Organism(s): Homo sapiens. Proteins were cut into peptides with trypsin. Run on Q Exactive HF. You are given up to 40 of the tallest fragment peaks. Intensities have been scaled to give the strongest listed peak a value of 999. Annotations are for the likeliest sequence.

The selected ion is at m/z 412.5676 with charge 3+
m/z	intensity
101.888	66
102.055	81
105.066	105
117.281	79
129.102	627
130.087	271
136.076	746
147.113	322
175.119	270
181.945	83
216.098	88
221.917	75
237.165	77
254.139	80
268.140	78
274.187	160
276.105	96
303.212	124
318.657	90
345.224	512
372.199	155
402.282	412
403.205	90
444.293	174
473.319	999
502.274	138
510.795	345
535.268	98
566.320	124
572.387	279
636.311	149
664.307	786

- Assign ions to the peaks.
  102.06: immonium E
129.10: y1-18
130.09: y1-17
136.08: immonium Y
147.11: y1
216.10: b2
237.17: y4^2
303.21: y2
372.20: b3
402.28: y3
473.32: y4
510.80: y8^2
535.27: b4
566.32: y9-17^2
572.39: y5
636.31: a5
664.31: b5

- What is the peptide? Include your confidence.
  SQRYEVAVRK [0.99]

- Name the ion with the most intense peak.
  mz=473.319; ion=y4; description=the last 4 residues (AVRK), charge 1+

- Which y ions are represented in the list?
  y1, y2, y3, y4, y5 and y8.